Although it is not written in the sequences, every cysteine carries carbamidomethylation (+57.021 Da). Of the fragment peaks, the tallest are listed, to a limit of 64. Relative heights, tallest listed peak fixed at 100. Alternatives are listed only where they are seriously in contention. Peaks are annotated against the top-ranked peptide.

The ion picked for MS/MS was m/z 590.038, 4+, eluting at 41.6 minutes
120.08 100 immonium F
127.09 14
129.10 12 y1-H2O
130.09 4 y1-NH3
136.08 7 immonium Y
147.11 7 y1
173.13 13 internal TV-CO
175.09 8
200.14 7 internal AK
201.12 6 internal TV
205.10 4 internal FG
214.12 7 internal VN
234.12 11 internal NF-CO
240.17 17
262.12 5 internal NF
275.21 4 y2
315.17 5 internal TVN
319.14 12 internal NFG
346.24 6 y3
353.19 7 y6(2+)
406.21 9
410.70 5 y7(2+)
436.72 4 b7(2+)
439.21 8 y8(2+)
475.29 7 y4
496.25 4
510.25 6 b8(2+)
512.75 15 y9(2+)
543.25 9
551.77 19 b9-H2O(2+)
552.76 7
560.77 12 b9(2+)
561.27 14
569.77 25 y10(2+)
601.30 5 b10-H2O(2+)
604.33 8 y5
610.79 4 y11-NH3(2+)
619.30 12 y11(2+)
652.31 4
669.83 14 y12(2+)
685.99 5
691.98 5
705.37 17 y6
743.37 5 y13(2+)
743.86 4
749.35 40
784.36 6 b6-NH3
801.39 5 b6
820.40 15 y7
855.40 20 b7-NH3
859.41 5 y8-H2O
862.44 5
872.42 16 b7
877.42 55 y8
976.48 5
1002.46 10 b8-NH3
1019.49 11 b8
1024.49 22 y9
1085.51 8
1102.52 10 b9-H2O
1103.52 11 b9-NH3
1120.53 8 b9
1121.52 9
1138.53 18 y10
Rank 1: K[+43.0058]LYHSEAFTVNFGDTEEAKK
Certainty: likely
Could also be: [+43.0058]-KLYHSEAFTVNFGDTEEAKK (unlikely)
Protein match: Alpha-1-antitrypsin (SERPINA1, P01009)
Residues: 160-179
Species: Homo sapiens
Observed mass: 2356.123 Da

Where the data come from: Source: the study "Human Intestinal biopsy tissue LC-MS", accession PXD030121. Derived from Homo sapiens. Conditions of this sample: material: colon biopsy tissue; clinical group: severe ulcerative colitis; treatment: none (no infliximab history). The digest was prepared with trypsin. Acquisition details: instrument Orbitrap Exploris 480, fragmentation HCD.